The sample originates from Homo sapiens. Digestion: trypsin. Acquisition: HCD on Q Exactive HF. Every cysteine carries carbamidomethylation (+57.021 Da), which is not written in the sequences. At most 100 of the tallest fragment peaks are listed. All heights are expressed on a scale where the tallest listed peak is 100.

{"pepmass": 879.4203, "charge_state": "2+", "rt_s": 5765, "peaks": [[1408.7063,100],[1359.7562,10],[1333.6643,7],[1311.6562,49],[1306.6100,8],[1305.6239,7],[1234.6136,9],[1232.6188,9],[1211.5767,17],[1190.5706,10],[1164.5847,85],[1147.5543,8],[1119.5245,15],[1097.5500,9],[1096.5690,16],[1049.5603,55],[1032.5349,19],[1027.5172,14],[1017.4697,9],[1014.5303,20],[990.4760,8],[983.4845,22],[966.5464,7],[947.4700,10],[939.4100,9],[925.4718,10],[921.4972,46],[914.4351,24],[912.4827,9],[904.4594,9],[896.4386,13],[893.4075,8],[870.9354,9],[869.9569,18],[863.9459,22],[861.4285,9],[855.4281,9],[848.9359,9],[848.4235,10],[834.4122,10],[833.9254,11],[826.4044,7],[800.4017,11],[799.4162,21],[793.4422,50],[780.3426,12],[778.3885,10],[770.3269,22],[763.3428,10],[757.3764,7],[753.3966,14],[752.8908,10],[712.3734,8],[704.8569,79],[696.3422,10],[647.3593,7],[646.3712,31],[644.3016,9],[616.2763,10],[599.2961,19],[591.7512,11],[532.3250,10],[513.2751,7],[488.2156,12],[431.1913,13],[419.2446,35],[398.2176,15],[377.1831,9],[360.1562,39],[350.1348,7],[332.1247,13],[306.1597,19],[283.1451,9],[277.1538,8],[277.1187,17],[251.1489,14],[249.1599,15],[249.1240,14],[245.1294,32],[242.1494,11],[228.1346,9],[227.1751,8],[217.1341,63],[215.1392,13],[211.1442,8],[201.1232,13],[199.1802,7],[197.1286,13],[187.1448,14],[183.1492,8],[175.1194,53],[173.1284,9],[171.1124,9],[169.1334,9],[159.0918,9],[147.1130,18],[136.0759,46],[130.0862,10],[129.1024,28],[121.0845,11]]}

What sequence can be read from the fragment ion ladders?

The neutral mass is 1756.826 Da for the 2+ precursor at m/z 879.4203.

Series: y; read from: C-terminus; start: water plus a proton (19.018):
y1 175.1194: +156.1016 = R
y2 306.1597: +131.0403 = M
y3 419.2446: +113.0849 = L/I
y4 532.3250: +113.0804 = L/I
y5 646.3712: +114.0462 = N
y6 793.4422: +147.0710 = F
y7 921.4972: +128.0550 = Q
y8 1049.5603: +128.0631 = Q
y9 1164.5847: +115.0244 = D
y10 1311.6562: +147.0715 = F
y11 1408.7063: +97.0501 = P
Interval from the last y ion to the full peptide (MH+): 349.13 = maybe W + Y; order not shown

Result: <gap 349.13>PFDQQFNLLMR, incomplete where a mass is shown. Each L may be isoleucine.

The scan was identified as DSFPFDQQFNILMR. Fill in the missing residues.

DSF weighs 349.127, for the gap of 349.13.
Its calculated mass is 1756.824 Da, and the precursor gives 1756.826.

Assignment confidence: high
Fragment assignments: 175.1194 = y1 | 306.1597 = y2 | 332.1247 = b3-H2O | 350.1348 = b3 | 360.1562 = int PFD | 419.2446 = y3 | 488.2156 = int PFDQ | 532.3250 = y4 | 616.2763 = int PFDQQ | 646.3712 = y5 | 696.3422 = y11-NH3++ | 704.8569 = y11++ | 763.3428 = int PFDQQF | 778.3885 = y12++ | 793.4422 = y6 | 921.4972 = y7 | 1032.5349 = y8-NH3 | 1049.5603 = y8 | 1147.5543 = y9-NH3 | 1164.5847 = y9 | 1311.6562 = y10 | 1408.7063 = y11